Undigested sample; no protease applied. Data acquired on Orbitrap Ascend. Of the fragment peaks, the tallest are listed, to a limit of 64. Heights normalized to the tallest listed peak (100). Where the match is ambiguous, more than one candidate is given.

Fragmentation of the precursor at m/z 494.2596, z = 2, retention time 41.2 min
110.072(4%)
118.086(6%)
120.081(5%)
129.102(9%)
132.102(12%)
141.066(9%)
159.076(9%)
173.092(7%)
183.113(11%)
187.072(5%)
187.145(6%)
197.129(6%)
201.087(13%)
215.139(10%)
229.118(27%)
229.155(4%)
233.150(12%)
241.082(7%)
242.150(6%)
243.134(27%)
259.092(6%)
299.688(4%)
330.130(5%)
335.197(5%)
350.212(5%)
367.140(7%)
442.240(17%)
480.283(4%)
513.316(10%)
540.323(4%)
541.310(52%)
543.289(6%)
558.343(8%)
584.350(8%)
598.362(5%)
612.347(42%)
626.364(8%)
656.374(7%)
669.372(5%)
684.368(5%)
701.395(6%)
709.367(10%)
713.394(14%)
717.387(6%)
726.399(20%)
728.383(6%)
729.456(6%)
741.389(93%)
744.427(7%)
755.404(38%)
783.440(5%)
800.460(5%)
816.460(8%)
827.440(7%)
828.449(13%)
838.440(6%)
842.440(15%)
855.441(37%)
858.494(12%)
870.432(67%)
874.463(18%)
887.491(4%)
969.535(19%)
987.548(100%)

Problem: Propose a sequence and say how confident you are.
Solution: RDVAVAEEV - 0.99

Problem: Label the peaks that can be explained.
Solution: {"y1": 118.086, "b4": 442.240, "b5": 541.310, "b6": 612.347, "b7": 741.389, "b8": 870.432, "y2-H2O": 229.118, "a5": 513.316, "a6": 584.350, "a7": 713.394, "a8": 842.440, "internal AVA": 242.150, "internal AEE": 330.130}

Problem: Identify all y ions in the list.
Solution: y1.

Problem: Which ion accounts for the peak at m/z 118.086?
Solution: mz=118.086; ion=y1; description=the last residue (V), charge 1+

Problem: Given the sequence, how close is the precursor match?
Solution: Calc. m/z 494.2589, error +1.4 ppm.

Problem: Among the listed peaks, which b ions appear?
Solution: b4, b5, b6, b7 and b8.